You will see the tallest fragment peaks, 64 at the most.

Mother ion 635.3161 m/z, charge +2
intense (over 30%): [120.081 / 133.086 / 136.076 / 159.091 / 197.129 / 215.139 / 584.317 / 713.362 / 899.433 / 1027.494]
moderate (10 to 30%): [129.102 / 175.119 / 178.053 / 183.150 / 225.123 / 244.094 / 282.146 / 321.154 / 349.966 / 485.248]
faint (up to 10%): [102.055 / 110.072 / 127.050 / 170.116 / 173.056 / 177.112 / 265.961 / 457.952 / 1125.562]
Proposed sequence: EIGAWEVFYR - confident, 99%
Modified residues: none; Chemical formula: C61H84N14O16; Theoretical neutral mass: 1268.6190 Da; Precursor error: -1.0 ppm; Cleavages seen: 6 of 9; Precursor neutral mass: 1268.618 Da
Labelled peaks: a1 (102.055) | F immonium (120.081) | Y immonium (136.076) | W immonium (159.091) | y1 (175.119) | a2 (215.139) | b2-H2O (225.123) | b3-H2O (282.146) | y2-NH3 (321.154) | y3 (485.248) | y4 (584.317) | y5 (713.362) | y6 (899.433) | y8 (1027.494)

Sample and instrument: Protease used: trypsin. Note that the instrument was Orbitrap Fusion. Fragment peaks have been charge-reduced to 1+ wherever their charge could be determined.